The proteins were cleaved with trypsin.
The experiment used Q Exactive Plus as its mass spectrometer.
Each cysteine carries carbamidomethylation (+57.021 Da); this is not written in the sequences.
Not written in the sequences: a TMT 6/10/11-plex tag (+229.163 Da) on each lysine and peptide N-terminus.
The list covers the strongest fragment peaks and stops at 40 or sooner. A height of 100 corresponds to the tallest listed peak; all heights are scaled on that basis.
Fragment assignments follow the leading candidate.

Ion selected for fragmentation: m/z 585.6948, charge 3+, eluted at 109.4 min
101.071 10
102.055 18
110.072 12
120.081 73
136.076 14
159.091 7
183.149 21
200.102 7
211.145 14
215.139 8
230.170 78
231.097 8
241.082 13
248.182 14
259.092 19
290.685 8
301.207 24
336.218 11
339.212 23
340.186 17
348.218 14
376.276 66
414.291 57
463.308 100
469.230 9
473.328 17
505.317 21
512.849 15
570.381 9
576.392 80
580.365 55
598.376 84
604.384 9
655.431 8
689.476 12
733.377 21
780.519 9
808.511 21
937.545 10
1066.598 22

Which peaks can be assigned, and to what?
376.276 (y1 +K); 463.308 (y2 +S); 576.392 (y3 +I); 689.476 (y4 +I); 301.207 (b1 +A); 414.291 (b2 +L); 598.376 (b4 +PS); 808.511 (b6 +PI); 1066.598 (b8 +EE); 580.365 (b4-H2O); 570.381 (a4); 780.519 (a6); 183.149 (int LP-CO); 211.145 (int LP); 231.097 (int EE-CO); 241.082 (int EE-H2O); 259.092 (int EE); 340.186 (int PIE); 469.230 (int PIEE); 102.055 (immonium E); 230.170 (intact tag)

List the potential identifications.
ALPSPIEEIISK
Assignment confidence: confident, 99%

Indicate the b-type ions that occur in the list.
b1, b2, b4, b6 and b8.

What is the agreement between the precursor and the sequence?
Error in ppm: +1.7 (calculated m/z 585.6938).

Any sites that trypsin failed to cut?
Zero.